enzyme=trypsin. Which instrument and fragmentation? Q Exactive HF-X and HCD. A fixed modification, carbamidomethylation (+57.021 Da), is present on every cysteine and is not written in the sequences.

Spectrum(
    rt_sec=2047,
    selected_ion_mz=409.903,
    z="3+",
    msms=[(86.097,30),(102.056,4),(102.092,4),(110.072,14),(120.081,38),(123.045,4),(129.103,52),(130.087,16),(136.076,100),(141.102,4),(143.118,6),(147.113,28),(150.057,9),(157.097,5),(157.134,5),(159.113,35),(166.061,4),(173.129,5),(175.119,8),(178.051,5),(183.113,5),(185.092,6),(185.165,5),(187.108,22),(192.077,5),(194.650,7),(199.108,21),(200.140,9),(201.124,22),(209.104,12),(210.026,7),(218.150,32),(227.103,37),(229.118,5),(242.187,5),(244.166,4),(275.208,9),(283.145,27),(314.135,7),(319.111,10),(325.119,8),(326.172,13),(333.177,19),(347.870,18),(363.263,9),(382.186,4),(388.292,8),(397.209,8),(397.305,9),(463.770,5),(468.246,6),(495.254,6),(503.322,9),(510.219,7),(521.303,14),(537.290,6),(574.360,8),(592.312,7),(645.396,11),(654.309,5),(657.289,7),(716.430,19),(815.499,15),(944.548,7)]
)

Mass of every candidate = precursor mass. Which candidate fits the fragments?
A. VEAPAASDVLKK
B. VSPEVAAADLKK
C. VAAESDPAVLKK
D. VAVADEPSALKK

It's B: VSPEVAAADLKK.

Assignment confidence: almost certain
Annotated peaks:
mz,ion
86.097,immonium L/I
102.056,immonium E
129.103,y1-H2O
130.087,y1-NH3
147.113,y1
159.113,a2
187.108,b2
194.650,y3 2+
275.208,y2
314.135,int. SPE
326.172,int. PEV
347.870,y10 3+
388.292,y3
397.209,int. PEVA
463.770,y9-H2O 2+
468.246,int. PEVAA
503.322,y4
521.303,y10 2+
574.360,y5
645.396,y6
716.430,y7
815.499,y8
944.548,y9